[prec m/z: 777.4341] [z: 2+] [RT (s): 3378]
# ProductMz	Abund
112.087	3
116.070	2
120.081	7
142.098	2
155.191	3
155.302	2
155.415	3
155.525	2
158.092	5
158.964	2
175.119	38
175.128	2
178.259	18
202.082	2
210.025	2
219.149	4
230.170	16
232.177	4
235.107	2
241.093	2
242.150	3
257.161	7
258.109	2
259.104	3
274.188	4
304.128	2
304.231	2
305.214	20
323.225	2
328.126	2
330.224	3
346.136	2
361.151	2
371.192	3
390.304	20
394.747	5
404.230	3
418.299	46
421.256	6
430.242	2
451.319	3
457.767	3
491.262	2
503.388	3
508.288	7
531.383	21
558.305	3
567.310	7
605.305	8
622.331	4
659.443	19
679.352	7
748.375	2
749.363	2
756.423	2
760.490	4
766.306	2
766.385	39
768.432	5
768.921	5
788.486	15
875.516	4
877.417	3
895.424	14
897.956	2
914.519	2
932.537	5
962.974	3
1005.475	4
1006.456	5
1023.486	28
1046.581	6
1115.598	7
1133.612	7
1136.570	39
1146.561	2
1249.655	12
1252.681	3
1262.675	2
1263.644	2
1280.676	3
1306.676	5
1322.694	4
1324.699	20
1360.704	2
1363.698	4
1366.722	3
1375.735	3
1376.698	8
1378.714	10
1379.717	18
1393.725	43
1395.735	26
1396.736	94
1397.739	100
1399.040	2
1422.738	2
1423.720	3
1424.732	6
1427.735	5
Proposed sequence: (+304.21)-LLQESGNSFVR, high, 99%
PTMs: a TMTpro tag on the N-terminus; Chemical formula: C62[13C]7H113N17[15N]2O21; Calculated mass: 1552.8534 Da; Precursor mass error: +0.2 ppm; Intensity explained: 49%; Cleavages seen: 10 of 10; Observed mass: 1552.854 Da; Order not shown by the fragments: none
Fragment ions:
mz,ion
112.087,imm. R-NH3
120.081,imm. F
158.092,y1-NH3
175.119,y1
202.082,internal NS
235.107,internal SF
241.093,internal SGN-H2O
242.150,internal LQ
257.161,y2-NH3
258.109,internal QE
259.104,internal SGN
274.188,y2
305.214,whole tag
346.136,internal SGNS
371.192,internal LQE
390.304,a1
404.230,y3-NH3
418.299,b1
421.256,y3
491.262,y4-NH3
503.388,a2
508.288,y4
531.383,b2
605.305,y5-NH3
622.331,y5
659.443,b3
679.352,y6
748.375,y7-H2O
749.363,y7-NH3
760.490,a4
766.385,y7
768.432,precursor-H2O++
768.921,precursor-NH3++
788.486,b4
875.516,b5
877.417,y8-H2O
895.424,y8
914.519,b6-H2O
932.537,b6
1005.475,y9-H2O
1006.456,y9-NH3
1023.486,y9
1046.581,b7
1115.598,b8-H2O
1133.612,b8
1136.570,y10
1252.681,a9
1262.675,b9-H2O
1263.644,b9-NH3
1280.676,b9

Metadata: The origin of the sample is Mus musculus. Proteolysis was carried out with trypsin. Fragmentation: HCD; instrument: Orbitrap Fusion Lumos.